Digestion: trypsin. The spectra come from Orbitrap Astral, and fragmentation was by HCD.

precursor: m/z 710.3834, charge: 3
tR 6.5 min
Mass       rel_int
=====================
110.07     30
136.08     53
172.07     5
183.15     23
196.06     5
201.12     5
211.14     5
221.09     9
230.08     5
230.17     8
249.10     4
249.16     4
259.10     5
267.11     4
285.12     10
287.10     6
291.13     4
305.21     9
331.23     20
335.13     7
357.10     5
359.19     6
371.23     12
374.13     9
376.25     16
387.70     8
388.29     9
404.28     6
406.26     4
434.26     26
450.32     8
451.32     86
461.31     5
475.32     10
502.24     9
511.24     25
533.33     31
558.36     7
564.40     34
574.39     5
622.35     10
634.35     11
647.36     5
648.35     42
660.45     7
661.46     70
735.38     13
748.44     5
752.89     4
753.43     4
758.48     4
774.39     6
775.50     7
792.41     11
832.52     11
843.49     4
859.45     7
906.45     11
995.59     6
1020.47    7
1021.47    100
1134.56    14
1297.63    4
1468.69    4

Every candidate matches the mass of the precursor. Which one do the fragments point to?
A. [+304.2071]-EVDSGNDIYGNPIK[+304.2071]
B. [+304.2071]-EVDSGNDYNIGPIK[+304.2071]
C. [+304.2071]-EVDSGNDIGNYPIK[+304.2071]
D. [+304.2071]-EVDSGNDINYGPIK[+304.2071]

A, which is [+304.2071]-EVDSGNDIYGNPIK[+304.2071]. The matched b and y ions number 17 for A, 12 for B, 14 for C and 14 for D.

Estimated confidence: 0.99
Peak assignments: 136.08 -> immonium Y | 172.07 -> internal GN | 183.15 -> internal PI-CO | 211.14 -> internal PI | 221.09 -> internal YG | 230.08 -> internal ND | 259.10 -> internal SGN | 287.10 -> internal GND | 305.21 -> cleaved tag | 331.23 -> y3²⁺ | 335.13 -> internal YGN | 374.13 -> internal DSGN | 406.26 -> a1 | 434.26 -> b1 | 451.32 -> y1 | 533.33 -> b2 | 564.40 -> y2 | 648.35 -> b3 | 661.46 -> y3 | 735.38 -> b4 | 758.48 -> y4-NH3 | 774.39 -> b5-H2O | 775.50 -> y4 | 792.41 -> b5 | 832.52 -> y5 | 906.45 -> b6 | 995.59 -> y6 | 1021.47 -> b7 | 1134.56 -> b8 | 1297.63 -> b9 | 1468.69 -> b11